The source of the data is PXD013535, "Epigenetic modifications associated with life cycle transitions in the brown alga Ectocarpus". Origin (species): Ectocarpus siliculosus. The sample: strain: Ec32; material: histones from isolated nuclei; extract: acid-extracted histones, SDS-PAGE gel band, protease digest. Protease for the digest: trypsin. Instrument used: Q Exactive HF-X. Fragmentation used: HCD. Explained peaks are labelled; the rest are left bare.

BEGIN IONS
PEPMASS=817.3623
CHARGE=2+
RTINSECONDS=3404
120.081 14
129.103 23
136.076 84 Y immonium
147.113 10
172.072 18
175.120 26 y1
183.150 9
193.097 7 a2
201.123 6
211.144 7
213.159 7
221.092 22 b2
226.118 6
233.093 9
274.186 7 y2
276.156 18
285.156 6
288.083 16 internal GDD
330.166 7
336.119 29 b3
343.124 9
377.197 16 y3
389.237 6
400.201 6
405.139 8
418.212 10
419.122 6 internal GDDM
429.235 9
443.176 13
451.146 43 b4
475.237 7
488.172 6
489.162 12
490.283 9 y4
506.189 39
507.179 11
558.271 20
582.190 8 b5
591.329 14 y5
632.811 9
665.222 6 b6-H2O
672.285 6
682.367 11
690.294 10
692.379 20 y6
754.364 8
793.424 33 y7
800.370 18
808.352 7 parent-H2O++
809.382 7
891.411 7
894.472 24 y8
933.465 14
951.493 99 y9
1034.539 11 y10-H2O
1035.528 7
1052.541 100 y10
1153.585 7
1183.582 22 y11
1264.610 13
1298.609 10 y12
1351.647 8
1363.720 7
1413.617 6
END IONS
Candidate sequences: {"YGDDMTGTTTTLCVR": 0.99}
Elemental formula: C66H108N18O26S2; Theoretical neutral mass: 1632.7124 Da; Mass error: -1.4 ppm; Source protein: ferredoxin--NADP(+) reductase (Esi_0112_0005, D8LCX8); Protein positions: 168-182; Observed mass: 1632.710 Da; Stretches of unproven order: Y1-G2